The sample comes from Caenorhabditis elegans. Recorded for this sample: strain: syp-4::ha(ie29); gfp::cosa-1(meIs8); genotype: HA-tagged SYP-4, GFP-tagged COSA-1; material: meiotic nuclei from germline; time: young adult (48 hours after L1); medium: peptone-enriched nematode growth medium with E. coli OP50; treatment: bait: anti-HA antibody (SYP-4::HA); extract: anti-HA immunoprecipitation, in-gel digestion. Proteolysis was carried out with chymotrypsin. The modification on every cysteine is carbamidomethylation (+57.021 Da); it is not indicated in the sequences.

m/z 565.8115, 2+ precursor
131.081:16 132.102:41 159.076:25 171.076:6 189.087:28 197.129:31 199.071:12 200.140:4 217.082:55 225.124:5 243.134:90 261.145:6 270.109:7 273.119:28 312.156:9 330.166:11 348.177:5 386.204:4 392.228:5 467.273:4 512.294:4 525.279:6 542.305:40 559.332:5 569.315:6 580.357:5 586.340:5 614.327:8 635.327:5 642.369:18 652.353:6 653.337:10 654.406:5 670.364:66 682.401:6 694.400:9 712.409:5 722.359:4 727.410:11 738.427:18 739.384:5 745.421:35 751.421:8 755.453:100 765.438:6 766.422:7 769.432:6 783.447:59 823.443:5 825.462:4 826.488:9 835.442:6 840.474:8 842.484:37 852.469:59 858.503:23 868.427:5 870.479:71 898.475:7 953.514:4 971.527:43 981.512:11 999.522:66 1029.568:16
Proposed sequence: TGNLRQLSEL, 99%
Modified residues: none | Molecular formula: C47H83N15O17 | Calculated monoisotopic mass: 1129.6091 Da | Precursor mass error: -0.6 ppm | Intensity explained: 83% | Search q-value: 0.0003 | Protein match: Cytochrome b-c1 complex subunit 1, mitochondrial (ucr-1, P98080) | Neutral mass: 1129.608 Da
Fragment matches:
- 755.453: a7
- 243.134: y2-H2O
- 870.479: b8
- 999.522: b9
- 670.364: b6
- 783.447: b7
- 852.469: b8-H2O
- 217.082: int SE
- 971.527: a9
- 132.102: y1
- 542.305: b5
- 842.484: a8
- 745.421: y6
- 189.087: int SE-CO
- 273.119: b3
- 159.076: b2
- 858.503: y7
- 642.369: a6
- 1029.568: y9
- 131.081: a2
- 199.071: int SE-H2O
- 330.166: y3-H2O
- 727.410: y6-H2O
- 981.512: b9-H2O
- 653.337: b6-NH3
- 766.422: b7-NH3
- 261.145: y2
- 525.279: b5-NH3
- 652.353: b6-H2O
- 765.438: b7-H2O
- 392.228: b7++
- 348.177: y3
- 512.294: int NLRQ
- 386.204: b4